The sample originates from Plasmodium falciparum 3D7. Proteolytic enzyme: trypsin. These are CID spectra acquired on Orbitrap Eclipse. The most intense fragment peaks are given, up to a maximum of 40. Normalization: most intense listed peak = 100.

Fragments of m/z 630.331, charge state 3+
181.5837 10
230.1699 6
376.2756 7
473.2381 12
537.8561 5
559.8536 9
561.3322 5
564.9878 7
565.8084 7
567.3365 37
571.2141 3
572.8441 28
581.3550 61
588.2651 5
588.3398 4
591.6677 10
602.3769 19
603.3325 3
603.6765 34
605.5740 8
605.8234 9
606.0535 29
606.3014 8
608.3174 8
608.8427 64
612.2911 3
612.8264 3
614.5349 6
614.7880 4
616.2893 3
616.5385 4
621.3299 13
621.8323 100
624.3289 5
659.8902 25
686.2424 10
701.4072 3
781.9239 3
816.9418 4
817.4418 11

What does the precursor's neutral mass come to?
1887.971 Da, i.e. (m/z − 1.00728) × 3.

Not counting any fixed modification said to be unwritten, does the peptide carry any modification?
Modified: yes (a TMT 6/10/11-plex tag on the N-terminus, carbamidomethylation on C1, phosphorylation on T2, a TMT 6/10/11-plex tag on K8 and a TMT 6/10/11-plex tag on K9).

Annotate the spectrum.
mz,ion
376.2756,y1
537.8561,y5^2
602.3769,y6^2
659.8902,y7^2
571.2141,b2
686.2424,b3
701.4072,y8-H3PO4^2
473.2381,b2-H3PO4
588.2651,b3-H3PO4
624.3289,precursor-H2O^3
230.1699,intact tag

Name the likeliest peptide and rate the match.
1. (+229.16)-C(+57.02)T(+79.97)DENINK(+229.16)K(+229.16) (high, 99%)

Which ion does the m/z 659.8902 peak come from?
The identity of the m/z 659.8902 peak is y7^2: the last 7 residues (DENINKK), charge 2+.

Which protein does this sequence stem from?
Protein phosphatase PPM6, putative (PF3D7_1309200, Q8IEM2), residues 252 to 260.